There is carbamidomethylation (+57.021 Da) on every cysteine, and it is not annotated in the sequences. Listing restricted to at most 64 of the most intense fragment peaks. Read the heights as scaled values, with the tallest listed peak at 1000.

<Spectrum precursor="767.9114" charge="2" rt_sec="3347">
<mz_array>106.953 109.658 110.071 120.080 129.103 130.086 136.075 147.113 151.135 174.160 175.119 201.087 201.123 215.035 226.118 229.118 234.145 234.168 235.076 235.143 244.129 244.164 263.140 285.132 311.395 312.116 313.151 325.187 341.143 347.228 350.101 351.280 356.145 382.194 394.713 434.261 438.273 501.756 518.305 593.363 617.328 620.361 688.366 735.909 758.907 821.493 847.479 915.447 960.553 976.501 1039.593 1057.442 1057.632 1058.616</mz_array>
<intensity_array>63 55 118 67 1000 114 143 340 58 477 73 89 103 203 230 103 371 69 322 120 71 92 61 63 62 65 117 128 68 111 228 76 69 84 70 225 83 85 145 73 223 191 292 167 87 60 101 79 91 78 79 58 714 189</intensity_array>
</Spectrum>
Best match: M[+15.9949]SDKPLNLSVSLSK (99%)
Modifications: oxidation on M1 | Molecular formula: C65H115N17O23S | Calculated monoisotopic mass: 1533.8072 Da | Mass error: +0.7 ppm | Species: Mus musculus | Specificity: one end was not made by the enzyme | Order taken from the database: M1-S2, P5-L6, N7-L8
Identified fragments: 147.113 is y1 | 234.145 is y2 | 347.228 is y3 | 434.261 is y4 | 620.361 is y6 | 847.479 is y8 | 1057.632 is y10 | 593.363 is y11²⁺ | 235.076 is b2 | 350.101 is b3 | 915.447 is b8 | 501.756 is b9²⁺ | 129.103 is y1-H2O | 130.086 is y1-NH3 | 735.909 is prec-CH4SO²⁺ | 758.907 is prec-H2O²⁺ | 325.187 is internal PLN | 438.273 is internal PLNL

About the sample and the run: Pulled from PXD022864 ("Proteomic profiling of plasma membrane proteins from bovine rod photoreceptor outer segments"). The study covers Bos taurus and Mus musculus. Sample conditions: material: retina serial section; section number: 2. Protein cleavage by trypsin. These are HCD spectra acquired on Q Exactive HF.